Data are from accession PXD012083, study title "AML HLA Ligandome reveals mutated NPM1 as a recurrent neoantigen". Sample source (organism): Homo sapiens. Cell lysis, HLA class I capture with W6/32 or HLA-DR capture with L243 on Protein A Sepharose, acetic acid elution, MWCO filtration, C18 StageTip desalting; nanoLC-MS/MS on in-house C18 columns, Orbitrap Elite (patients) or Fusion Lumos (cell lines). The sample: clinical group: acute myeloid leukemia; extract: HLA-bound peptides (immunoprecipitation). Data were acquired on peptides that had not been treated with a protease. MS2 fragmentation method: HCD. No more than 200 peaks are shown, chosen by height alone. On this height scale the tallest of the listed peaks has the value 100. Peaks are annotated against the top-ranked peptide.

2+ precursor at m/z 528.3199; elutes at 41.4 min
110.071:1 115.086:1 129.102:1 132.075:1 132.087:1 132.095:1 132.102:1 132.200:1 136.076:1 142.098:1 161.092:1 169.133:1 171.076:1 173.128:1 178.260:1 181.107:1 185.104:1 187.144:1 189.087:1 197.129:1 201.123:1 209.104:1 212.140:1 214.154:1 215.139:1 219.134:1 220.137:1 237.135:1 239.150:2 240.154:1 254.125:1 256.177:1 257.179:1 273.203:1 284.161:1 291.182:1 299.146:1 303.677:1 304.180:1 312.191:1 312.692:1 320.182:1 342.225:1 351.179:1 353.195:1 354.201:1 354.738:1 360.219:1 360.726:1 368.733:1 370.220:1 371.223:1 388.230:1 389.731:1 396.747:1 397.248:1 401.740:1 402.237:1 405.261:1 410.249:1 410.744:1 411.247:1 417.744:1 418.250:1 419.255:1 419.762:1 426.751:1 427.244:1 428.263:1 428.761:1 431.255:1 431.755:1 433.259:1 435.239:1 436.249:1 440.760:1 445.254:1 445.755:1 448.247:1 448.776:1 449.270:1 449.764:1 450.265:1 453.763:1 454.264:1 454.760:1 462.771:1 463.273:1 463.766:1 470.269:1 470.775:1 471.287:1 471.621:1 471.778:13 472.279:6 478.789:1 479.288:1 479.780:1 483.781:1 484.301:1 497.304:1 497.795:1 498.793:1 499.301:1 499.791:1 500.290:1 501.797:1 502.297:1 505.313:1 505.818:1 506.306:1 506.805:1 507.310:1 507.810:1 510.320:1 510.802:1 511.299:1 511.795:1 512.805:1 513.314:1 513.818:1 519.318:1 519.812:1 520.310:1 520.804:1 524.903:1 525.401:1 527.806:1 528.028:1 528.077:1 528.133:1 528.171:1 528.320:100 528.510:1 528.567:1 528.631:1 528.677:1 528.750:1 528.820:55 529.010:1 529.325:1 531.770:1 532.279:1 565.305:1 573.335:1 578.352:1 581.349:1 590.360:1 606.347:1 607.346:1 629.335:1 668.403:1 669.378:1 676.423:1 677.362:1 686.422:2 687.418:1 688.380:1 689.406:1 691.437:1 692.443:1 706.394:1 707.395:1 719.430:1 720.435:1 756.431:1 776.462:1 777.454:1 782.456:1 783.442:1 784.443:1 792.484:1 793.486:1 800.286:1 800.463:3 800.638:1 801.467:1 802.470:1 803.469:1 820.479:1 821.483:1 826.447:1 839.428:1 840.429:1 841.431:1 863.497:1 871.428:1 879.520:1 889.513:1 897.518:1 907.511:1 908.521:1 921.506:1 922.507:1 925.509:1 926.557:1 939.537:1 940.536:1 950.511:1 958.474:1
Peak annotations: 132.102: y(1) +L | 219.134: y(2) +S | 320.182: y(3) +T | 686.422: y(6) +PRI | 800.463: y(7) +N | 478.789: y(8)(2+) +R | 256.177: b(2) +VR | 370.220: b(3) +N | 312.191: b(5)(2+) +PR | 368.733: b(6)(2+) +I | 419.255: b(7)(2+) +T | 462.771: b(8)(2+) +S | 201.123: y(2)-H2O | 668.403: y(6)-H2O | 782.456: y(7)-H2O | 783.442: y(7)-NH3 | 939.537: y(8)-NH3 | 470.269: y(8)-NH3(2+) | 239.150: b(2)-NH3 | 353.195: b(3)-NH3 | 606.347: b(5)-NH3 | 303.677: b(5)-NH3(2+) | 719.430: b(6)-NH3 | 360.219: b(6)-NH3(2+) | 820.479: b(7)-NH3 | 410.249: b(7)-H2O(2+) | 410.744: b(7)-NH3(2+) | 907.511: b(8)-NH3 | 453.763: b(8)-H2O(2+) | 454.264: b(8)-NH3(2+) | 342.225: a(3) | 519.318: precursor-H2O(2+) | 519.812: precursor-NH3(2+) | 528.320: precursor(2+) | 161.092: TS-CO internal | 171.076: TS-H2O internal | 187.144: IT-CO internal | 189.087: TS internal | 197.129: IT-H2O internal | 215.139: IT internal | 220.137: y(2) M+1 | 240.154: b(2)-NH3 M+1 | 257.179: b(2) M+1 | 304.180: b(5)-NH3(2+) M+1 | 312.692: b(5)(2+) M+1 | 354.201: b(3)-NH3 M+1 | 371.223: b(3) M+1 | 411.247: b(7)-NH3(2+) M+1 | 463.273: b(8)(2+) M+1 | 470.775: y(8)-NH3(2+) M+1 | 479.288: y(8)(2+) M+1 | 520.310: precursor-NH3(2+) M+1 | 607.346: b(5)-NH3 M+1 | 720.435: b(6)-NH3 M+1 | 784.443: y(7)-NH3 M+1 | 801.467: y(7) M+1 | 802.470: y(7) M+2 | 803.469: y(7) M+3 | 821.483: b(7)-NH3 M+1 | 908.521: b(8)-NH3 M+1 | 940.536: y(8)-NH3 M+1
Interpretation: VRNPRITSL
Certainty: secure
Mods: none | Calculated mass: 1054.6247 Da | Error: +0.5 ppm | Protein's organism: Homo sapiens | Measured neutral mass: 1054.625 Da